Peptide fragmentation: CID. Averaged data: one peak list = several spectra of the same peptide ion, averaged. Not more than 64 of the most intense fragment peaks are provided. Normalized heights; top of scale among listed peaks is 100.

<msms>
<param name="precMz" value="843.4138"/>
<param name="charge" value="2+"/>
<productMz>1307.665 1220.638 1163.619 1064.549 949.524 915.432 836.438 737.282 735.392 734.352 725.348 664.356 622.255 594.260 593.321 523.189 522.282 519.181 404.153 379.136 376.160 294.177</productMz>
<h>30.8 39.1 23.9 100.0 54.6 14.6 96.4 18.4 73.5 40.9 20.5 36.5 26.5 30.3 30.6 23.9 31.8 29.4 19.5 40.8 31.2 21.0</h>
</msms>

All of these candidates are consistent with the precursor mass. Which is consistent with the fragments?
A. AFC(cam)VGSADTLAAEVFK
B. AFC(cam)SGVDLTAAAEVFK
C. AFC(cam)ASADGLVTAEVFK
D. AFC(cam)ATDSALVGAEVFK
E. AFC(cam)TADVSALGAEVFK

Answer: B
How many b and y ions does each candidate match? 9 for A, 16 for B, 6 for C, 6 for D and 6 for E.

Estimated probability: 99%
Annotated peaks: 294.177 = y2 | 379.136 = b3 | 404.153 = internal-C(cam)SGV | 522.282 = y4 | 523.189 = b5 | 593.321 = y5 | 594.260 = a6 | 622.255 = b6 | 664.356 = y6 | 725.348 = y14-H2O(2+) | 734.352 = y14(2+) | 735.392 = y7 | 737.282 = b7 | 836.438 = y8 | 949.524 = y9 | 1064.549 = y10 | 1163.619 = y11 | 1220.638 = y12 | 1307.665 = y13